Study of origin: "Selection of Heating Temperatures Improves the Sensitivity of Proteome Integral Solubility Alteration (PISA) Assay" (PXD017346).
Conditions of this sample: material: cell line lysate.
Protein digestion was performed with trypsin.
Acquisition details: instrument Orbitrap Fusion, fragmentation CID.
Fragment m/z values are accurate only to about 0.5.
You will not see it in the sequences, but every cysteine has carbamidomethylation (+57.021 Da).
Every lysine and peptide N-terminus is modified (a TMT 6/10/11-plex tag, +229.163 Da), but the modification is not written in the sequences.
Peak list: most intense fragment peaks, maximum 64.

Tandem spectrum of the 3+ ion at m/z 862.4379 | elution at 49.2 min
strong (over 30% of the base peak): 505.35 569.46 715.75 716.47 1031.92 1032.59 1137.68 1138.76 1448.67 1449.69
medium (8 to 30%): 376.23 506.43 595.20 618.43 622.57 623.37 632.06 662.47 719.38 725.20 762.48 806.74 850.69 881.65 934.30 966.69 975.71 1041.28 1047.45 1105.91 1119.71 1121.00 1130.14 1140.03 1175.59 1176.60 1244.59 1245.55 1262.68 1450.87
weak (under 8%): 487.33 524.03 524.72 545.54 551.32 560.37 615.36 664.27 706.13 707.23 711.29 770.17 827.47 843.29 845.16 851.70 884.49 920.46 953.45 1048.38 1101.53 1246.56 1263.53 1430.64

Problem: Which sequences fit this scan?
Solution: FASEYGYQSWPSFSTLEK
Reliability: 0.99

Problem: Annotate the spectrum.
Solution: y1 (376.23) | y2 (505.35) | y3 (618.43) | y4 (719.38) | y8 (1137.68) | y8²⁺ (569.46) | y9²⁺ (662.47) | y10²⁺ (706.13) | y11²⁺ (770.17) | b4 (664.27) | b5 (827.47) | b6 (884.49) | b7 (1047.45) | b8 (1175.59) | b9 (1262.68) | b9²⁺ (632.06) | b10 (1448.67) | b10²⁺ (725.20) | b14²⁺ (934.30) | b16²⁺ (1041.28) | b17²⁺ (1105.91) | y2-H2O (487.33) | y8-H2O (1119.71) | b9-H2O (1244.59) | b10-H2O (1430.64) | b10-H2O²⁺ (715.75) | b13-H2O²⁺ (881.65) | b15-H2O²⁺ (975.71) | b16-H2O²⁺ (1031.92) | y2 13C (506.43) | b7 13C (1048.38) | y8 13C (1138.76) | b8 13C (1176.60) | b9-H2O 13C (1245.55) | b9 13C (1263.53) | b10 13C (1449.69)

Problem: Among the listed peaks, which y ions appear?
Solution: y1, y2, y3, y4, y8, y9, y10 and y11.

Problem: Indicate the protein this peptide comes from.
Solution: Beta-mannosidase (MANBA, O00462), residues 551 to 568.

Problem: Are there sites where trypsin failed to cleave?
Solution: None present.